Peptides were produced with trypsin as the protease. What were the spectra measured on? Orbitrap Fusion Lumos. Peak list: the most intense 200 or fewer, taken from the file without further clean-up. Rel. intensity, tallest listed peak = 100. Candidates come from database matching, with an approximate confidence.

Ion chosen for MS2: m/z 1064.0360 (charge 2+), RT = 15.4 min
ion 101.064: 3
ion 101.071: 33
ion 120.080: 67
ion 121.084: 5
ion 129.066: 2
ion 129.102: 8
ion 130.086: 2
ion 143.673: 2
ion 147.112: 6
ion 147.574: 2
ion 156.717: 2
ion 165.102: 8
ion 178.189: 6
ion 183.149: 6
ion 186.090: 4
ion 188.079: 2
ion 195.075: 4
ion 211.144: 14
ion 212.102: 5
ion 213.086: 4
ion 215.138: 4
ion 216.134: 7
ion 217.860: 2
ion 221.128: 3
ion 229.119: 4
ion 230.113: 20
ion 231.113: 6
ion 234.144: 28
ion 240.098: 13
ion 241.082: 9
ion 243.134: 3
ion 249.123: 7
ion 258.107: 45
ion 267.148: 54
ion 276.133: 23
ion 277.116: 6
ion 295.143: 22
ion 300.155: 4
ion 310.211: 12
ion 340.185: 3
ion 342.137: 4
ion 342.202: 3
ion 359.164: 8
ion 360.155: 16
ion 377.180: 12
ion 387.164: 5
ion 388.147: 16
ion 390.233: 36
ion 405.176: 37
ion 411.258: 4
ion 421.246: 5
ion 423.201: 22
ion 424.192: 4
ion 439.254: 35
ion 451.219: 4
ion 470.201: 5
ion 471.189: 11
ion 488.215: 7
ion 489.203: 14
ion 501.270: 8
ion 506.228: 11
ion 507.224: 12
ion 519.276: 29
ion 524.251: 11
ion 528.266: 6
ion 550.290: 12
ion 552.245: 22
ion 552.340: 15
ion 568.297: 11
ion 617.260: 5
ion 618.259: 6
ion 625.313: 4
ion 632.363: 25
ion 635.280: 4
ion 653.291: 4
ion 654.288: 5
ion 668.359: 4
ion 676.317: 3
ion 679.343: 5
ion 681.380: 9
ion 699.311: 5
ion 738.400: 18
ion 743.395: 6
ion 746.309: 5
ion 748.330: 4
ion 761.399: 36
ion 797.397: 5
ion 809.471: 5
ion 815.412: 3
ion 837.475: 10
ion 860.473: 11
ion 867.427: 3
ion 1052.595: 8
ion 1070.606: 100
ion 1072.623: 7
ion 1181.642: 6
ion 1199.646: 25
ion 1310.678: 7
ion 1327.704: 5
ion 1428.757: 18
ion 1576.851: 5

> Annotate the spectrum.
imm Q	101.071
imm F	120.080
imm F 13C	121.084
y1-H2O	129.102
y1-NH3	130.086
y1	147.112
PL-CO internal	183.149
PL internal	211.144
TQ-H2O internal	212.102
EI-CO internal	215.138
y2-H2O	216.134
FT-CO internal	221.128
VE internal	229.119
TQ internal	230.113
FT-H2O internal	231.113
y2	234.144
QE-H2O internal	240.098
EI internal	243.134
FT internal	249.123
QE internal	258.107
a2	267.148
FQ internal	276.133
EF internal	277.116
b2	295.143
IEG internal	300.155
PLV internal	310.211
EPL internal	340.185
LVE internal	342.202
FTQ internal	377.180
FQE-H2O internal	387.164
y4	390.233
FQE internal	405.176
b3	423.201
EPLV internal	439.254
y5-H2O	501.270
y5	519.276
a4	524.251
b4	552.245
PLVEI internal	552.340
y6	632.363
PLVEIE internal	681.380
b5	699.311
y7-H2O	743.395
y7	761.399
y8	860.473
y10-H2O	1052.595
y10	1070.606
y11-H2O	1181.642
y11	1199.646
y12-NH3	1310.678
y12	1327.704
y13	1428.757

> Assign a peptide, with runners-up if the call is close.
* FFQEFTQEPLVEIEGVSK | 0.99